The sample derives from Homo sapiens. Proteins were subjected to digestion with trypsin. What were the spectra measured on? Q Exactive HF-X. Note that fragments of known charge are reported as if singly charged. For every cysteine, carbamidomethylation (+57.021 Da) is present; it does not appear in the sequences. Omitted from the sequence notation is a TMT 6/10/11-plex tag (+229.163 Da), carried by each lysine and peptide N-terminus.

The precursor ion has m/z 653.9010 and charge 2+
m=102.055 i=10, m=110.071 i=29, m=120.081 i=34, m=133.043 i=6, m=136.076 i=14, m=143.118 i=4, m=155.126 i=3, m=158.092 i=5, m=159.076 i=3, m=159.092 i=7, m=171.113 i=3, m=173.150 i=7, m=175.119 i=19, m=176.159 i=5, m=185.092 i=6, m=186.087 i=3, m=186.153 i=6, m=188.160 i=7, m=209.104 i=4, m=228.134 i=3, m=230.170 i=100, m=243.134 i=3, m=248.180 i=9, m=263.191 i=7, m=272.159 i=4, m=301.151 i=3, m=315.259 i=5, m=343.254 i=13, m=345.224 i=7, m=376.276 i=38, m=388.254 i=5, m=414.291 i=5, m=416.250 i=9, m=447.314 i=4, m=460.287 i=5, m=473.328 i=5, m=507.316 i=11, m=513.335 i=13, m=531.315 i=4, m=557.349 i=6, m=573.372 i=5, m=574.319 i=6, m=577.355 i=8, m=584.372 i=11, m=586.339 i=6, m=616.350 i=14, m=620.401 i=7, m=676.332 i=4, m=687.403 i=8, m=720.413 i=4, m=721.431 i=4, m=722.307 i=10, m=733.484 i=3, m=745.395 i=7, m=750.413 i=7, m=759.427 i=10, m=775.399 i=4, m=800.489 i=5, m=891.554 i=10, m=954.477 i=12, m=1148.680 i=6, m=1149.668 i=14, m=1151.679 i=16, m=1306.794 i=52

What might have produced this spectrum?
- WGTLLMK [98%]

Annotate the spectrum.
m/z 159.09: imm(W)
m/z 230.17: tag ion
m/z 376.28: y1+
m/z 388.25: a1+
m/z 416.25: b1+
m/z 507.32: y2+
m/z 574.32: b3+
m/z 620.40: y3+
m/z 687.40: b4+
m/z 733.48: y4+
m/z 800.49: b5+
m/z 891.55: y6+
m/z 1306.79: prec+

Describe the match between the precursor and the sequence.
Theoretical m/z 653.9015; mass error -0.8 ppm.

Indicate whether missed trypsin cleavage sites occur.
No missed sites.

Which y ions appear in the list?
y1, y2, y3, y4 and y6.

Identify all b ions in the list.
b1, b3, b4 and b5.